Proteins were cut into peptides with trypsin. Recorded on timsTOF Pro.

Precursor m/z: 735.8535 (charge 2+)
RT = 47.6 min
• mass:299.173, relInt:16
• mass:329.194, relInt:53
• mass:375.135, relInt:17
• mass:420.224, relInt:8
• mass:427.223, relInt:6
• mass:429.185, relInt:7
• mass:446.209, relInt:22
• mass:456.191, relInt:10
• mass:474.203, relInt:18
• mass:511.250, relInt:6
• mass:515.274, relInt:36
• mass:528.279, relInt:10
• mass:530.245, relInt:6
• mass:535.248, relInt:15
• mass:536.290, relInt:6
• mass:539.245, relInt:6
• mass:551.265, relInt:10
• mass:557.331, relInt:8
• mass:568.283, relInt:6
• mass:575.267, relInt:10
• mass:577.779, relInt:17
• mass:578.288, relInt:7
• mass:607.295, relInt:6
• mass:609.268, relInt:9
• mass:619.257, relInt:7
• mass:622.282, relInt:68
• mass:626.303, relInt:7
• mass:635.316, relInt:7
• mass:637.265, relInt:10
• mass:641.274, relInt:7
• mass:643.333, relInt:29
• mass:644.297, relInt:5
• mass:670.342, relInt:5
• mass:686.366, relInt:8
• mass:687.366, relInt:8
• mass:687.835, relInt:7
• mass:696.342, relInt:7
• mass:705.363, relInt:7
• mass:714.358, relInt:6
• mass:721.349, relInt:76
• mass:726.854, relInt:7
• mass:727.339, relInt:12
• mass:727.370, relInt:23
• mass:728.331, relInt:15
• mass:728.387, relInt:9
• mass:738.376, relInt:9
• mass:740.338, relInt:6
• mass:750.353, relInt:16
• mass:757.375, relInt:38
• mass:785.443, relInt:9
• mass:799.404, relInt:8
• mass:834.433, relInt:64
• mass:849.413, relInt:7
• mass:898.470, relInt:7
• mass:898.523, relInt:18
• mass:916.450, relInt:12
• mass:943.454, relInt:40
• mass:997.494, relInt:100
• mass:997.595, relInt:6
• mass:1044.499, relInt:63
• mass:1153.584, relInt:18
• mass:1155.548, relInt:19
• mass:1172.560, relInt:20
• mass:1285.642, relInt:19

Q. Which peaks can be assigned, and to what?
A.
420.22: y4
535.25: y5
622.28: y6
721.35: y7
834.43: y8
997.49: y9
1153.58: y11
375.14: b4
474.20: b5
637.27: b6
750.35: b7
849.41: b8
568.28: y11-H2O^2
456.19: b5-H2O
619.26: b6-H2O
446.21: a5
609.27: a6
726.85: prec-H2O^2
727.34: prec-NH3^2

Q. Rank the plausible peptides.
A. GEMGVYLVSDGTSR, 0.99

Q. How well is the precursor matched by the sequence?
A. Theory gives m/z 735.8483; the error is then +7.1 ppm.

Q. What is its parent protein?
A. Complex I-49kD (EDS130_LOCUS837, A0A813MV26, Adineta ricciae), residues 416 to 429 (shared; other genes: 1).

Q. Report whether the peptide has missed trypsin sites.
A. None present.

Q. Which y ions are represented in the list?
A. y4, y5, y6, y7, y8, y9 and y11.